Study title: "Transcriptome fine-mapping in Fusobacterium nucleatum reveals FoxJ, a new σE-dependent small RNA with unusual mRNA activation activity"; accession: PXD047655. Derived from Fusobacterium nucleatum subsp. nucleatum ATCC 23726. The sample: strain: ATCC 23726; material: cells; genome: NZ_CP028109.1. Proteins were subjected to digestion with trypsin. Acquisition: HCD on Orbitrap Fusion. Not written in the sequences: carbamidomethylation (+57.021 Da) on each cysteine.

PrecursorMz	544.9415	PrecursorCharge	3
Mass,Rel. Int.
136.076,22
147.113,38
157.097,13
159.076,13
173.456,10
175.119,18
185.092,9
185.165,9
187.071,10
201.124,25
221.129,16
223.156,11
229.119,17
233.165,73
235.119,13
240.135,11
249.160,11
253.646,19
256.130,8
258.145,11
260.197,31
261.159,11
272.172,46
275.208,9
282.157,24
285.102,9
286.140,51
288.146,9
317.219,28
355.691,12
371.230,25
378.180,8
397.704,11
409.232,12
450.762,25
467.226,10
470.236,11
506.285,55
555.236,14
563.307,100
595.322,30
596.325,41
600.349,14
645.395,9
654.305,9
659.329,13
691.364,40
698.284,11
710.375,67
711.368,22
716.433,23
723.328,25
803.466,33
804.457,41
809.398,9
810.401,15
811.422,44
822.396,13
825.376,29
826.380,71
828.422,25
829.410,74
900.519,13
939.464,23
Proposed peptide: APHM(ox)VGGGVTFGPHPR
Confidence: confident
Elemental formula: C72H109N23O19S
Calculated mass: 1631.7991 Da
Error: +2.2 ppm
Backbone bonds with an ion: 8 of 15
Neutral mass: 1631.803 Da
Fragment annotation: 175.119 (y1), 272.172 (y2), 409.232 (y3), 506.285 (y4), 253.646 (y4(2+)), 563.307 (y5), 282.157 (y5(2+)), 710.375 (y6), 355.691 (y6(2+)), 811.422 (y7), 723.328 (b8), 822.396 (b9), 397.704 (y7-NH3(2+)), 288.146 (b3-H2O), 659.329 (b8-CH4SO), 240.135 (internal GVT-H2O), 258.145 (internal GVT)